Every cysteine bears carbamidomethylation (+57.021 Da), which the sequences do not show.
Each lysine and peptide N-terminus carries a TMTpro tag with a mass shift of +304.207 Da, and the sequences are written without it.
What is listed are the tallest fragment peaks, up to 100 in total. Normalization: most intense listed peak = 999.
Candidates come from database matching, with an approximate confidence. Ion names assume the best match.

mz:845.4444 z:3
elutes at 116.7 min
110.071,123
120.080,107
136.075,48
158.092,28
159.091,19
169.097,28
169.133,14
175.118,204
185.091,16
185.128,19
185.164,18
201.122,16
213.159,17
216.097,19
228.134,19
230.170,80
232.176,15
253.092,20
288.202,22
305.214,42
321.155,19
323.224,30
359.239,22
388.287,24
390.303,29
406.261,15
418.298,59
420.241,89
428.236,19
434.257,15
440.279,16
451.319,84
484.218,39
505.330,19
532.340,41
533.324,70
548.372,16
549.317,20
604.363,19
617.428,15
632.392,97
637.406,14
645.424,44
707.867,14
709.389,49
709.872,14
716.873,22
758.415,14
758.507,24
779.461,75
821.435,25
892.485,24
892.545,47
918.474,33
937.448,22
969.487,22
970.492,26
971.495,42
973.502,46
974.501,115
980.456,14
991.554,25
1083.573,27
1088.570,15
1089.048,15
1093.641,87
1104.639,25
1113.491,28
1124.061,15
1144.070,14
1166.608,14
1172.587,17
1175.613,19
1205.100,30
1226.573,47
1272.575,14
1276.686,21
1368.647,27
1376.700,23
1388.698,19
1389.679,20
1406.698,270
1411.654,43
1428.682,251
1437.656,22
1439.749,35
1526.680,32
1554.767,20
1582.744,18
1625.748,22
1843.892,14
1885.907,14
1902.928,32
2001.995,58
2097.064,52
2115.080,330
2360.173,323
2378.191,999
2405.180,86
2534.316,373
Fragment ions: 175.12 -> y1, 288.20 -> y2, 359.24 -> y3, 918.47 -> y8, 1175.61 -> y11, 1406.70 -> y14, 1902.93 -> y18, 2002.00 -> y19, 2115.08 -> y20, 420.24 -> b1, 533.32 -> b2, 632.39 -> b3, 779.46 -> b4, 892.55 -> b5, 158.09 -> y1-NH3, 1388.70 -> y14-H2O, 1389.68 -> y14-NH3, 1526.68 -> y15-NH3, 1625.75 -> y16-NH3, 1885.91 -> y18-NH3, 2097.06 -> y20-H2O, 505.33 -> a2, 2534.32 -> p, 120.08 -> immonium F, 305.21 -> cleaved tag
Leading candidate: DIVFLVDGSSSLGPSNFNAIR and a sodium ion in place of a proton (+21.982 Da), position not fixed by the fragments
Conf.: 0.90
From protein: Collagen alpha-3(VI) chain (Col6a3, E9PWQ3) | Location: 444-464 | Taxon: Mus musculus

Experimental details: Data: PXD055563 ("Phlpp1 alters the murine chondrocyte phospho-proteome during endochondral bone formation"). Species of origin: Mus musculus. Conditions of this sample: material: chondrocytes; extract: total protein (unenriched); fraction: 09. Digestion enzyme: trypsin. Recorded on Orbitrap Fusion Lumos.